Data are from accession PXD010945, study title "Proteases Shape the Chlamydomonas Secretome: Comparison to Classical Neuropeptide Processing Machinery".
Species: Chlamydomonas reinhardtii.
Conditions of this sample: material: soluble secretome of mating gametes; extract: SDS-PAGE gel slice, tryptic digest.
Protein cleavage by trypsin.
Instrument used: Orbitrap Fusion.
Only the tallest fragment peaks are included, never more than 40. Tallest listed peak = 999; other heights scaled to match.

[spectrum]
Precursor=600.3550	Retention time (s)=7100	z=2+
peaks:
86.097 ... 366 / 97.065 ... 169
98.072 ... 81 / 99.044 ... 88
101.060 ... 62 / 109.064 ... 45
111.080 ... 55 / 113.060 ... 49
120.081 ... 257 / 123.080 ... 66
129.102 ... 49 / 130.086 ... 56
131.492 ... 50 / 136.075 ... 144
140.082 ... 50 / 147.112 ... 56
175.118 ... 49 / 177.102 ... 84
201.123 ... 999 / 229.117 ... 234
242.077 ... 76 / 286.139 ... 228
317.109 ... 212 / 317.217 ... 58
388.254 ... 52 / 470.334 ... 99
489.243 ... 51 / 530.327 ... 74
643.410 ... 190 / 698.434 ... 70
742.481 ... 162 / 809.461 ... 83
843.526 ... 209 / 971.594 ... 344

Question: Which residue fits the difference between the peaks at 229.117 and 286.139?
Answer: The two peaks differ by 57.022; this matches glycine (G), residue mass 57.021.

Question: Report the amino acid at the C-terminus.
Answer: K = lysine.

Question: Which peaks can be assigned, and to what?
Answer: 147.112 -> y1 | 317.217 -> y3 | 388.254 -> y4 | 530.327 -> y6 | 643.410 -> y7 | 742.481 -> y8 | 843.526 -> y9 | 971.594 -> y11 | 229.117 -> b2 | 286.139 -> b3 | 129.102 -> y1-H2O | 130.086 -> y1-NH3 | 201.123 -> a2 | 86.097 -> imm L/I

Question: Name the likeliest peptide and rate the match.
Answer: DIGATVLAAAGLK - firm